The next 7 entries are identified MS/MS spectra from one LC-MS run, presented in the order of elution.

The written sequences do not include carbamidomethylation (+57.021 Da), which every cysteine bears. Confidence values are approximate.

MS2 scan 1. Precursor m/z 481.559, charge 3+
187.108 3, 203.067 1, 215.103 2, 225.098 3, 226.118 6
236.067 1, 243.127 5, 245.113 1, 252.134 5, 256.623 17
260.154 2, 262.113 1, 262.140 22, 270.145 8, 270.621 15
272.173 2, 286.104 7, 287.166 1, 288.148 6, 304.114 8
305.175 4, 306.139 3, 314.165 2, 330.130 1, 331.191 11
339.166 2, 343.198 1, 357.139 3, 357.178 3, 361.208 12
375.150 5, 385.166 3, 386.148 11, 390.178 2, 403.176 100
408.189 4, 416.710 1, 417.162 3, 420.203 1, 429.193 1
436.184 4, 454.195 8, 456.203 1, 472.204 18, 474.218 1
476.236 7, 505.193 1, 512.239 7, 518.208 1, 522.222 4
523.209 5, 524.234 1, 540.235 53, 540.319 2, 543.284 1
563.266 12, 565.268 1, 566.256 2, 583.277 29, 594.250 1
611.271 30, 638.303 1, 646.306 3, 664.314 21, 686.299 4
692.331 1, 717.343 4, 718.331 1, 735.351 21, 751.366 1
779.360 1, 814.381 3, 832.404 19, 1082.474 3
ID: RMDHAPATSDVDK [0.99]
Molecular formula: C58H95N19O22S | Bonds covered: 10 of 12 | Order not fixed by the main ion series: R1-M2, D12-K13
Annotated peaks:
- b_3, 403.176
- b_4, 540.235
- b_5, 611.271
- a_5, 583.277
- y_2, 262.140
- y_7, 735.351
- y_6, 664.314
- y_8, 832.404
- PATSD internal, 472.204
- b_4^2+, 270.621
- y_3, 361.208
- y_5, 563.266
- b_3-NH3, 386.148
- TSD internal, 304.114
- PAT internal, 270.145
- y_10-NH3^2+, 512.239
- y_4, 476.236
- TSD-H2O internal, 286.104
- b_2, 288.148
- ATSD internal, 375.150
- PAT-H2O internal, 252.134
- b_4-NH3, 523.209
- b_4-H2O, 522.222
- y_7-H2O, 717.343
- y_8-NH3^2+, 408.189
- SDVD internal, 417.162
- b_10, 1082.474
- DV-CO internal, 187.108
- b_5^2+, 306.139
- y_6-H2O, 646.306
- PATS internal, 357.178
- b_3-H2O, 385.166
- DV internal, 215.103
- a_2, 260.154
- DVD internal, 330.130
- y_2-NH3, 245.113
- y_7-NH3, 718.331
- SD internal, 203.067
- b_7, 779.360
- y_8^2+, 416.710
- y_3-H2O, 343.198
- a_7, 751.366
- b_5-NH3, 594.250

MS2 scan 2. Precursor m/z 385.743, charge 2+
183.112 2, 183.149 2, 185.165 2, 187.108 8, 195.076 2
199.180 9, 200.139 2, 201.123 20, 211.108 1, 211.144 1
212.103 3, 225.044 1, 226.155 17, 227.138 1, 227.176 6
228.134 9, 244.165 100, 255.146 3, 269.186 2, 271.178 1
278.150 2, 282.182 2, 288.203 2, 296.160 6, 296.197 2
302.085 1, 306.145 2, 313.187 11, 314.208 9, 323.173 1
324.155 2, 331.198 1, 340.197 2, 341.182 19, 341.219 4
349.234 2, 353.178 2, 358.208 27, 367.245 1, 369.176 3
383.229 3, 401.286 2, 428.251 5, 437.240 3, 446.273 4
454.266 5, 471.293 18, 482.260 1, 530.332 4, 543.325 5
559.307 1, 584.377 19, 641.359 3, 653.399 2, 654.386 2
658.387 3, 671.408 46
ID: VSLLNPK [0.99]
Molecular formula: C35H63N9O10 | Bonds covered: 5 of 6 | Order not fixed by the main ion series: P6-K7
Annotated peaks:
- y_2, 244.165
- y_6, 671.408
- y_3, 358.208
- SL internal, 201.123
- y_5, 584.377
- y_3-NH3, 341.182
- y_4, 471.293
- y_2-H2O, 226.155
- LL-CO internal, 199.180
- LN internal, 228.134
- SLL internal, 314.208
- b_2, 187.108
- LL internal, 227.176
- SLLN internal, 428.251
- y_4-NH3, 454.266
- LLN internal, 341.219
- NP internal, 212.103
- SL-H2O internal, 183.112
- y_3-H2O, 340.197
- SLL-H2O internal, 296.197
- y_6-H2O, 653.399
- LN-CO internal, 200.139
- b_3-H2O, 282.182
- y_6-NH3, 654.386
- y_2-NH3, 227.138

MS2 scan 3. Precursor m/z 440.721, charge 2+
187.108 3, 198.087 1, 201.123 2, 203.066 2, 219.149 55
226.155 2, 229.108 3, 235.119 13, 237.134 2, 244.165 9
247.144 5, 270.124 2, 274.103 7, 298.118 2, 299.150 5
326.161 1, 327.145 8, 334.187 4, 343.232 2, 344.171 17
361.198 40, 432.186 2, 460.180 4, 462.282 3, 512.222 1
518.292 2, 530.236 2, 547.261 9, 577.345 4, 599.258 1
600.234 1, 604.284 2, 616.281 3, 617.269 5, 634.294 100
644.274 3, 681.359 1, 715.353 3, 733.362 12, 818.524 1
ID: FVSGEWR [0.99]
Molecular formula: C41H57N11O11 | Bonds covered: 4 of 6 | Order not fixed by the main ion series: G4-E5, W6-R7
Annotated peaks:
- y_5, 634.294
- a_2, 219.149
- y_2, 361.198
- y_2-NH3, 344.171
- y_6, 733.362
- y_4, 547.261
- SGE internal, 274.103
- y_5-NH3, 617.269
- b_2, 247.144
- SGEW internal, 460.180
- VS internal, 187.108
- y_5-H2O, 616.281
- y_6-H2O, 715.353
- y_4-NH3, 530.236

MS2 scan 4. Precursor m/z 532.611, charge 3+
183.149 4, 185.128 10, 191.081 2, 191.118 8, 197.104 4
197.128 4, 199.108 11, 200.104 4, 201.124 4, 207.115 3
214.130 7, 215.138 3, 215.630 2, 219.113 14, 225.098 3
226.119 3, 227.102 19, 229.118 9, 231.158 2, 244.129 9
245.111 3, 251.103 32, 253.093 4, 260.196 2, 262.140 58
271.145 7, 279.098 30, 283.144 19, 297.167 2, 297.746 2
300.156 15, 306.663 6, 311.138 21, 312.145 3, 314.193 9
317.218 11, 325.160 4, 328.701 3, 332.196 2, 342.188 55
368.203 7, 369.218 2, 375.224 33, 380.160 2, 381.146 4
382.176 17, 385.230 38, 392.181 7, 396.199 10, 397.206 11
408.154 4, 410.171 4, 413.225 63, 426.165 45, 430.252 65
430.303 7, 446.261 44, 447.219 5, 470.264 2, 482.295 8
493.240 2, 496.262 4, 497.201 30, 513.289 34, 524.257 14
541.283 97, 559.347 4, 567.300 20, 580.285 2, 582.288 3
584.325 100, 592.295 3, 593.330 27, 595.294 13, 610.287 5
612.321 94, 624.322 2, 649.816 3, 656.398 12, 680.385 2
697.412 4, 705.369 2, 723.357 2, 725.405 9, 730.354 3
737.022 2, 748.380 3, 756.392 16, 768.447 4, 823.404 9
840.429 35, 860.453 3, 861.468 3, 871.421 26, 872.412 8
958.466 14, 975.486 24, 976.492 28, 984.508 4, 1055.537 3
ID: RGQAQALDYFAIDK [0.99]
Molecular formula: C71H110N20O22 | Bonds covered: 11 of 13 | Order not fixed by the main ion series: R1-G2, D13-K14
Annotated peaks:
- a_6, 584.325
- b_5, 541.283
- b_6, 612.321
- b_4, 413.225
- y_2, 262.140
- b_3, 342.188
- DYF internal, 426.165
- y_4, 446.261
- a_4, 385.230
- b_8, 840.429
- a_5, 513.289
- y_3, 375.224
- DY-CO internal, 251.103
- DY internal, 279.098
- DYFA internal, 497.201
- y_5, 593.330
- y_7, 871.421
- YF internal, 311.138
- YF-CO internal, 283.144
- YFA internal, 382.176
- y_6, 756.392
- ALD internal, 300.156
- b_5-NH3, 524.257
- FA internal, 219.113
- b_6-NH3, 595.294
- b_4-NH3, 396.199
- AL internal, 185.128
- LD internal, 229.118
- b_8-NH3, 823.404
- b_7, 725.405
- y_2-H2O, 244.129
- a_3, 314.193
- FA-CO internal, 191.118
- b_5^2+, 271.145
- LDY internal, 392.181
- b_2, 214.130
- b_6^2+, 306.663
- LD-CO internal, 201.124
- a_7, 697.412
- y_8, 984.508
- b_3-NH3, 325.160
- b_2-NH3, 197.104
- QA internal, 200.104
- y_9, 1055.537
- b_4^2+, 207.115
- y_2-NH3, 245.111
- y_10^2+, 592.295
- b_9-H2O^2+, 493.240
- y_5^2+, 297.167
- FAI internal, 332.196
Another precursor seems to contribute: QLRDAYIDHAGGGIPEIGIK (4+), giving y_2 260.196, y_3 317.218, y_4 430.303, y_5 559.347, y_6 656.398, b_8 975.486

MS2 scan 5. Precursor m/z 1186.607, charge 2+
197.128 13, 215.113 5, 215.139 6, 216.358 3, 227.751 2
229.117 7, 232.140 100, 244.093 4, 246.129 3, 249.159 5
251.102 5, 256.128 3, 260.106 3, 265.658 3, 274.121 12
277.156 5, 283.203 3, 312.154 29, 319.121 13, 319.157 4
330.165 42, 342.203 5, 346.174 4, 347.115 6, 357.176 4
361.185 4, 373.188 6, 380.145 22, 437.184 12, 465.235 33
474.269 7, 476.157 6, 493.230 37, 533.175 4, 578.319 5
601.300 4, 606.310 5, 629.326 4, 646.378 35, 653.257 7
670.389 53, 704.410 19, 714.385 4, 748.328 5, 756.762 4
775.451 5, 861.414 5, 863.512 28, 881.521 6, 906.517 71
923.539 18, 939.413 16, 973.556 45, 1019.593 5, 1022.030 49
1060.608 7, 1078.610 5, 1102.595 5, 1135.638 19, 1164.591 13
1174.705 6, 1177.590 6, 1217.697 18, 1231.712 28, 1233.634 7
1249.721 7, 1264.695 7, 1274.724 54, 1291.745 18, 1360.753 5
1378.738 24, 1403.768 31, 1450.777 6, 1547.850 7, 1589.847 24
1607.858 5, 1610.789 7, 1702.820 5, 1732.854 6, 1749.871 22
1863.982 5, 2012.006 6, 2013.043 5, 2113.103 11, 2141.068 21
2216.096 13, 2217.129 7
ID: ITDYLCWEGPTIPRPVLEGR [0.99]
Molecular formula: C107H166N28O31S | Bonds covered: 10 of 19 | Order not fixed by the main ion series: I1-T2, C6-E8, G9-I12, P13-R14, P15-V16, G19-R20
Annotated peaks:
- y_2, 232.140
- y_8-NH3, 906.517
- y_12-NH3, 1274.724
- y_6, 670.389
- y_17^2+, 1022.030
- b_3, 330.165
- b_4, 493.230
- y_12^2+, 646.378
- a_4, 465.235
- y_13-NH3, 1403.768
- b_3-H2O, 312.154
- y_14-NH3, 1589.847
- y_15-NH3, 1749.871
- TDY internal, 380.145
- b_18, 2141.068
- y_12, 1291.745
- y_11-NH3, 1217.697
- y_8, 923.539
- b_2-H2O, 197.128
- CW-CO internal, 319.121
- LC internal, 274.121
- YLC internal, 437.184
- y_4, 474.269
- CWE internal, 476.157
- b_2, 215.139
- precursor-H2O^2+, 1177.590
- b_17, 2012.006
- CW internal, 347.115
- YL-CO internal, 249.159
- YL internal, 277.156
- b_14, 1702.820
- b_6-H2O, 748.328
- y_9-NH3, 1019.593
- y_2-NH3, 215.113
- b_5, 606.310
- a_5, 578.319
- VLE internal, 342.203
- y_3, 361.185
- LC-CO internal, 246.129
- GPT internal, 256.128

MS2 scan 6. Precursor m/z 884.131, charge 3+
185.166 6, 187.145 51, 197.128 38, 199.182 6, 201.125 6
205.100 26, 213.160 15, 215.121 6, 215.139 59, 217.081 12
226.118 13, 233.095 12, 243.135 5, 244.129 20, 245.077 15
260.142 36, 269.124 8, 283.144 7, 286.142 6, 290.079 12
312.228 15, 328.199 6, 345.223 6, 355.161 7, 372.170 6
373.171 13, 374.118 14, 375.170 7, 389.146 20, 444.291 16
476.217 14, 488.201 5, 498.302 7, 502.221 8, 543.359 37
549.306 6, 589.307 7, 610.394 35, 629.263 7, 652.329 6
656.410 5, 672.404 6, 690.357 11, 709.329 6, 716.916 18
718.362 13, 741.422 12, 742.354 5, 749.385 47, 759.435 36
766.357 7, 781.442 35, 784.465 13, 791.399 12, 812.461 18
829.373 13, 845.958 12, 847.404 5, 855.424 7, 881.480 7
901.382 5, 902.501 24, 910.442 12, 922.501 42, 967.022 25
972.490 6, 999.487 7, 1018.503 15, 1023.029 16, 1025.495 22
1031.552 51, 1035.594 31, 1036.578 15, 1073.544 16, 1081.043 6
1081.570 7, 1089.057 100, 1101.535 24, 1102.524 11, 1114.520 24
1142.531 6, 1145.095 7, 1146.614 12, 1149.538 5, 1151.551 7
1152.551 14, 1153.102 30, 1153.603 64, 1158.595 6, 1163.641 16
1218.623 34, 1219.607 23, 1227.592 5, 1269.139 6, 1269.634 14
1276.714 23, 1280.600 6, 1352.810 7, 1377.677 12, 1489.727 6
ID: ITMKDEELEERLQLYSEVVGLR [0.99]
Molecular formula: C115H192N30O39S | Bonds covered: 19 of 21 | Order not fixed by the main ion series: G20-R22
Annotated peaks:
- y_18^2+, 1089.057
- y_19^2+ 13C, 1153.603
- b_2, 215.139
- y_17^2+, 1031.552
- a_2, 187.145
- y_8, 922.501
- b_2-H2O, 197.128
- y_5, 543.359
- MK internal, 260.142
- y_7, 759.435
- y_13^2+, 781.442
- y_20^2+, 1218.623
- y_9, 1035.594
- y_19^2+, 1153.102
- TM-CO internal, 205.100
- y_16^2+, 967.022
- y_15^2+, 902.501
- y_11, 1276.714
- KD internal, 244.129
- y_12^2+, 716.916
- y_17-NH3^2+, 1023.029
- y_4, 444.291
- y_10, 1163.641
- DE internal, 245.077
- DEE internal, 374.118
- TMKD internal, 476.217
- y_21^2+ 13C, 1269.634
- KDE internal, 373.171
- b_7-H2O, 829.373
- SE internal, 217.081
- y_10-NH3, 1146.614
- TM internal, 233.095
- y_14^2+, 845.958
- y_7-H2O, 741.422
- b_5, 589.307
- KDE-H2O internal, 355.161
- MKD internal, 375.170
- y_3, 345.223
- y_6, 672.404
- y_3-NH3, 328.199
- y_21^2+, 1269.139
- EL internal, 243.135

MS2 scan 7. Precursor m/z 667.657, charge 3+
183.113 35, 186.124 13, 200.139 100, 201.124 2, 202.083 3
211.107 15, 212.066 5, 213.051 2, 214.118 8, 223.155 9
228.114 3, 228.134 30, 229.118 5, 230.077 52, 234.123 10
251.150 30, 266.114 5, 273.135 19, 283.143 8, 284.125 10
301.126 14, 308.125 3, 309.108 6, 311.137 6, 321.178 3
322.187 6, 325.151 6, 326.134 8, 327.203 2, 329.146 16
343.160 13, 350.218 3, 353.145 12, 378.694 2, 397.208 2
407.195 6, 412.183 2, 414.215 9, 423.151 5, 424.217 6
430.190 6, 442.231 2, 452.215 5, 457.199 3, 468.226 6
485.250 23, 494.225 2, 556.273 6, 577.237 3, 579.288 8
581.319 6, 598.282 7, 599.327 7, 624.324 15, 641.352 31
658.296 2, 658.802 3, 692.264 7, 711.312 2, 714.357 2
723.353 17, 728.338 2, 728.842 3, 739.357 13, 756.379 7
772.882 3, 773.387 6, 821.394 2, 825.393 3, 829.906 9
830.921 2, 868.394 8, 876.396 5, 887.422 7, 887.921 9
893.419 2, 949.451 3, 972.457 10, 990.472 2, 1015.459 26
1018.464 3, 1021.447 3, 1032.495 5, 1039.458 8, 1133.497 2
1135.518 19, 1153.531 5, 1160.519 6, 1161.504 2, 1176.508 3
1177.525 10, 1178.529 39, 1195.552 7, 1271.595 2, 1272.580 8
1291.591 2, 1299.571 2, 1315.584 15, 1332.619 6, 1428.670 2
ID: NLDNVLHYFEDRYFR [0.99]
Molecular formula: C92H129N25O26 | Bonds covered: 11 of 14 | Order not fixed by the main ion series: N1-L2, F9-E10, F14-R15
Annotated peaks:
- a_2, 200.139
- DN internal, 230.077
- y_8-NH3, 1178.529
- y_4, 641.352
- LH internal, 251.150
- b_2, 228.134
- y_7-NH3, 1015.459
- y_3, 485.250
- y_10^2+, 723.353
- DNV internal, 329.146
- y_4-NH3, 624.324
- y_9-NH3, 1315.584
- b_2-NH3, 211.107
- b_3, 343.160
- y_5-NH3, 739.357
- NV-CO internal, 186.124
- y_13^2+ 13C, 887.921
- LHY internal, 414.215
- LH-CO internal, 223.155
- y_12^2+, 829.906
- b_3-NH3, 326.134
- y_6-NH3, 868.394
- NV internal, 214.118
- YF-CO internal, 283.143
- y_5, 756.379
- y_13^2+, 887.422
- y_8^2+, 598.282
- y_8, 1195.552
- YF internal, 311.137
- y_9, 1332.619
- y_11^2+ 13C, 773.387
- y_2, 322.187
- y_3-NH3, 468.226
- b_3-H2O, 325.151
- b_5, 556.273
- LD internal, 229.118
- y_7, 1032.495
- y_4^2+, 321.178
- y_11^2+, 772.882
- DN-CO internal, 202.083
- HYFE internal, 577.237
- y_9-NH3^2+ 13C, 658.802
- b_4, 457.199
- VLH internal, 350.218
- y_9-NH3^2+, 658.296
- LDNV internal, 442.231
- y_10-NH3, 1428.670
- y_12-NH3^2+, 821.394
- y_5^2+, 378.694
- LD-CO internal, 201.124
- NVL internal, 327.203

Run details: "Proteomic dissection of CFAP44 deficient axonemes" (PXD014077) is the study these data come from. Sample origin: Leishmania mexicana MHOM/GT/2001/U1103. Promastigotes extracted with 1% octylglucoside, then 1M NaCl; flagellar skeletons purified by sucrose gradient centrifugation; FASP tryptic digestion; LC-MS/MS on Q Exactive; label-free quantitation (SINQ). The sample: strain: MHOM/GT/2001/U1103 Cas9 T7; material: flagellar skeletons (axonemes) of promastigotes; genotype: parental (Cas9 T7); extract: detergent- and salt-insoluble flagellar skeleton fraction. Protease used: trypsin. The spectra come from Q Exactive, and fragmentation was by HCD.